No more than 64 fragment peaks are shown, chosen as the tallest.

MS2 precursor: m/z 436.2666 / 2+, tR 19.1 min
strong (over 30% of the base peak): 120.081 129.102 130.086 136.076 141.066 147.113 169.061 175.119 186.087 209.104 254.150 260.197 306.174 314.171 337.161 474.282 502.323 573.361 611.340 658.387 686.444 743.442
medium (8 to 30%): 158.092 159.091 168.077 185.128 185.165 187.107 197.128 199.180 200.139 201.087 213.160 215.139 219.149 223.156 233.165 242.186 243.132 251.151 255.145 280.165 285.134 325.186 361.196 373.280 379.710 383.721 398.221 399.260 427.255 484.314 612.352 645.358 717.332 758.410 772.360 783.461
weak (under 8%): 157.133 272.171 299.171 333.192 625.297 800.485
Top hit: ANIAEILK, secure, 99%
Calculated monoisotopic mass: 870.5175 Da
Precursor mass error: +1.4 ppm
Intensity explained: 36%
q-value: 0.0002
Observed mass: 870.519 Da
Order not fixed by the main ion series: none
Ion assignments: 129.102 y1-H2O, 130.086 y1-NH3, 147.113 y1, 158.092 a2, 168.077 b2-H2O, 169.061 b2-NH3, 186.087 b2, 242.186 y2-H2O, 260.197 y2, 299.171 b3, 314.171 IAE internal, 373.280 y3, 427.255 IAEI internal, 484.314 y4-H2O, 502.323 y4, 573.361 y5, 686.444 y6, 783.461 y7-NH3, 800.485 y7

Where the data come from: Digestion of the proteins employed trypsin. For these measurements the instrument was Q Exactive HF and fragmentation was done by HCD.